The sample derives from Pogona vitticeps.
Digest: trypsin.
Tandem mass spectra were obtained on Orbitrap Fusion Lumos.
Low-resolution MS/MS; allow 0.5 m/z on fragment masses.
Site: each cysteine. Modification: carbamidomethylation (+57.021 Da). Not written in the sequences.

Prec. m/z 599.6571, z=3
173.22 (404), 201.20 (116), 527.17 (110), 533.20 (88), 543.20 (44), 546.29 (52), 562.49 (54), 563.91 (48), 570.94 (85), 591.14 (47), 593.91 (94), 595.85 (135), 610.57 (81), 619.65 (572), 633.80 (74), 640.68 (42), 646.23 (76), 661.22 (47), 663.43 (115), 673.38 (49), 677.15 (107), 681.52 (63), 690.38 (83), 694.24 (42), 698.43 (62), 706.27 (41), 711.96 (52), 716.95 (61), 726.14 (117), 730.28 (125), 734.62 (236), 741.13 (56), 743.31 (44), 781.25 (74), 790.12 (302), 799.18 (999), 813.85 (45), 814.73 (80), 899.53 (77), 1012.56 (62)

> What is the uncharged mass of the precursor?
The calculation (m/z − 1.00728) × 3 returns 1795.949 Da.

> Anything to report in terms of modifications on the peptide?
No modifications to list.

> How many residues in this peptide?
Length: 16 residues.

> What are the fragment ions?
{"y6": 663.43, "y8": 899.53, "y9": 1012.56, "y11 2+": 619.65, "y13 2+": 734.62, "y14 2+": 799.18, "y14 3+": 533.20, "b2": 201.20, "b13 2+": 741.13, "y11-H2O 2+": 610.57, "a2": 173.22, "y10 2+ or y15 3+": 570.94, "y12 2+ or b12 2+": 677.15, "y14-H2O 2+ or b14 2+": 790.12, "prec-H2O 3+": 593.91}

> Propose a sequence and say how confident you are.
SIEDDPKLVHSMKVAK, 0.99

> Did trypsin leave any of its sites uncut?
Number missed: 2, directly after K7 and K13.

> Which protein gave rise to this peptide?
Nebulin isoform X1 (NEB, A0ABM5F1Q5), residues 3049 to 3064.